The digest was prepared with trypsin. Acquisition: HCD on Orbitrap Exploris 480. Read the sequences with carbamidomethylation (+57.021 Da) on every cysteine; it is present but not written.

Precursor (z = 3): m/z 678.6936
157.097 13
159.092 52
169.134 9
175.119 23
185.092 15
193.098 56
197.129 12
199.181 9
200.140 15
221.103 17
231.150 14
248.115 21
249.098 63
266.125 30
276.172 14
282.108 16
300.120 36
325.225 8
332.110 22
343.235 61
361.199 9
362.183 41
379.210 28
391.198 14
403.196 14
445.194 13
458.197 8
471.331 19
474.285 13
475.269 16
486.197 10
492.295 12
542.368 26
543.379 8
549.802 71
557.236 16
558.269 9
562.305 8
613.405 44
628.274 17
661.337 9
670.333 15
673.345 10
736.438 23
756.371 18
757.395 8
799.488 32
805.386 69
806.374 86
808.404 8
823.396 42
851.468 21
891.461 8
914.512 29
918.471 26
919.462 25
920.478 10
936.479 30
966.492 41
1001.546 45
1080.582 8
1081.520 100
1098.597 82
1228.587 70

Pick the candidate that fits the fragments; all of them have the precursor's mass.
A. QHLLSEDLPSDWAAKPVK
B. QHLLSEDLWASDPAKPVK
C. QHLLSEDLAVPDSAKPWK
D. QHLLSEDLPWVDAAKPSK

A, which is QHLLSEDLPSDWAAKPVK. Matches among the b and y ions: 14 for A, 10 for B, 7 for C and 8 for D.

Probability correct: 99%
Annotated peaks:
806.374	b7-NH3
1098.597	y10
549.802	y10 2+
805.386	b7-H2O
249.098	b2-NH3
343.235	y3
159.092	imm W
1001.546	y9
613.405	y6
823.396	b7
362.183	b3-NH3
300.120	internal PSD
799.488	y7
936.479	b8
266.125	b2
914.512	y8
379.210	b3
918.471	b8-H2O
542.368	y5
919.462	b8-NH3
332.110	internal SED
248.115	b2-H2O
471.331	y4
628.274	internal PSDWAA
475.269	b4-NH3
557.236	internal PSDWA
282.108	internal PSD-H2O
185.092	internal PS
200.140	internal AK
403.196	b7-H2O 2+
474.285	b4-H2O
157.097	internal PS-CO
445.194	internal LSED
197.129	internal PV
492.295	b4
486.197	internal PSDW
361.199	b3-H2O
169.134	internal PV-CO
1080.582	y10-H2O
562.305	b5-NH3
325.225	y3-H2O